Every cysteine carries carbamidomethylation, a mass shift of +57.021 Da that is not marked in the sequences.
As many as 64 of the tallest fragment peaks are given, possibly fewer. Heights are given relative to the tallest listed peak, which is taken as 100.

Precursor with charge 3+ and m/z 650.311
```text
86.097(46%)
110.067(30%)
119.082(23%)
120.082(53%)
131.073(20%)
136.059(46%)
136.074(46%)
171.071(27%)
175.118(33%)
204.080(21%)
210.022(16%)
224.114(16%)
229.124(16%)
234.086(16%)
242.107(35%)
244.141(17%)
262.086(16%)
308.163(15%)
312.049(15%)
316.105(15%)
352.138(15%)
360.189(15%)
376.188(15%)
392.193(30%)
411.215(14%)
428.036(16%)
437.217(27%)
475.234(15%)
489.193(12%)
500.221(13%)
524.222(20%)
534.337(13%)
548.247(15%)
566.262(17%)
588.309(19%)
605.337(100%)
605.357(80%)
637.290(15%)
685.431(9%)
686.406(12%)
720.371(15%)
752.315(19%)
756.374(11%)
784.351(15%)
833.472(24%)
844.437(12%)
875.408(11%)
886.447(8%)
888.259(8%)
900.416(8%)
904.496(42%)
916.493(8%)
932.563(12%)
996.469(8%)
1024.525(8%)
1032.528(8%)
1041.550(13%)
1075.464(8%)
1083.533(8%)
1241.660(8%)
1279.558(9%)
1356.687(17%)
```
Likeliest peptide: TCAFIDAEHALDPVYAR
Certainty: fairly high, 90%
Runners-up: -
Elemental formula: C86H129N23O27S
Calculated mass: 1947.9149 Da
Intensity explained: 39%
Cleavages seen: 6 of 16
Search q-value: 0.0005
From protein: Protein RecA (recA, A6TCW1)
Species: Klebsiella pneumoniae
Observed mass: 1947.911 Da
Order taken from the database: T1-C2, A3-E8, A10-L11, P13-A16
Peaks accounted for:
```text
86.097(46%) "imm L/I"
110.067(30%) "n/a"
119.082(23%) "n/a"
120.082(53%) "imm F"
131.073(20%) "n/a"
136.059(46%) "n/a"
136.074(46%) "imm Y"
171.071(27%) "n/a"
175.118(33%) "y1+"
204.080(21%) "n/a"
210.022(16%) "n/a"
224.114(16%) "n/a"
229.124(16%) "n/a"
234.086(16%) "a2+"
242.107(35%) "n/a"
244.141(17%) "n/a"
262.086(16%) "b2+"
308.163(15%) "n/a"
312.049(15%) "n/a"
316.105(15%) "n/a"
352.138(15%) "n/a"
360.189(15%) "n/a"
376.188(15%) "internal-FID"
392.193(30%) "y3-NH3+"
411.215(14%) "n/a"
428.036(16%) "n/a"
437.217(27%) "internal-HALD"
475.234(15%) "n/a"
489.193(12%) "n/a"
500.221(13%) "n/a"
524.222(20%) "n/a"
534.337(13%) "n/a"
548.247(15%) "n/a"
566.262(17%) "n/a"
588.309(19%) "y5-NH3+"
605.337(100%) "y5+"
605.357(80%) "n/a"
637.290(15%) "n/a"
685.431(9%) "n/a"
686.406(12%) "n/a"
720.371(15%) "y6+"
752.315(19%) "n/a"
756.374(11%) "n/a"
784.351(15%) "n/a"
833.472(24%) "n/a"
844.437(12%) "y15++"
875.408(11%) "n/a"
886.447(8%) "n/a"
888.259(8%) "n/a"
900.416(8%) "n/a"
904.496(42%) "y8+"
916.493(8%) "n/a"
932.563(12%) "n/a"
996.469(8%) "n/a"
1024.525(8%) "y9-NH3+"
1032.528(8%) "n/a"
1041.550(13%) "y9+"
1075.464(8%) "n/a"
1083.533(8%) "n/a"
1241.660(8%) "n/a"
1279.558(9%) "n/a"
1356.687(17%) "n/a"
```

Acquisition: The biological source of the sample is Klebsiella pneumoniae. Conditions of this sample: extract: phosphopeptide enrichment. Enzyme used for proteolysis: trypsin. Instrument for these spectra: TripleTOF 5600.